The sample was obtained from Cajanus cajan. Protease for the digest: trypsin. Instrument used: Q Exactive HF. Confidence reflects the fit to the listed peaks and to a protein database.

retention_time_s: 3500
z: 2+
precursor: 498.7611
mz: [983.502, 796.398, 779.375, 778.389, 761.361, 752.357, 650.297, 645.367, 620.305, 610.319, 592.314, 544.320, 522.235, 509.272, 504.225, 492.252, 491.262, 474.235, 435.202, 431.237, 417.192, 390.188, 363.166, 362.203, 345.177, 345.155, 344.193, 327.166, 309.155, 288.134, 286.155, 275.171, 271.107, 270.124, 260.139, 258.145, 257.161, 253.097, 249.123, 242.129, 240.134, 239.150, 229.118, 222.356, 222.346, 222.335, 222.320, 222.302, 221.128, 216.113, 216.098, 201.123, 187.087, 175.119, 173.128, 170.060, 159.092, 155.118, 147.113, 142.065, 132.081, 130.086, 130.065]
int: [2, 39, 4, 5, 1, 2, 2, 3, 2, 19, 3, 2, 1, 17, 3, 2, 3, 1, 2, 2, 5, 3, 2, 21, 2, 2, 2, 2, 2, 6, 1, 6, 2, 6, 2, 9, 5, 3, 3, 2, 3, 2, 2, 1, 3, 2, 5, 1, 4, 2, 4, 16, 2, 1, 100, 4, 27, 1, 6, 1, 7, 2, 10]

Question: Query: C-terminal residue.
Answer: Lysine (K)

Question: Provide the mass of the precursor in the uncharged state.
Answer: The value is 995.508 Da, the product of (m/z − 1.00728) and 2.

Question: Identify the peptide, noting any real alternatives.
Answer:
1. TVWTFSQK [99%]

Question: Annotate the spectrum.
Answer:
173.128 → a2
796.398 → y6
159.092 → imm(W)
362.203 → y3
610.319 → y5
509.272 → y4
201.123 → b2
258.145 → y2-NH3
270.124 → int WT-H2O
147.113 → y1
288.134 → int WT
275.171 → y2
417.192 → int WTF-H2O
778.389 → y6-H2O
257.161 → y2-H2O
216.098 → int SQ
221.128 → int TF-CO
779.375 → y6-NH3
592.314 → y5-H2O
390.188 → y6-NH3++
491.262 → y4-H2O
249.123 → int TF
260.139 → int WT-CO
345.177 → y3-NH3
130.086 → y1-NH3
345.155 → int FSQ-H2O
363.166 → int FSQ
344.193 → y3-H2O
435.202 → int WTF
522.235 → int WTFS
286.155 → int VW
Apparently also in the isolation window: DLVALSGGHTIGQAR (3+), giving y1 175.119, b2 229.118, y4 431.237, y5 544.320, y6 645.367, y10 983.502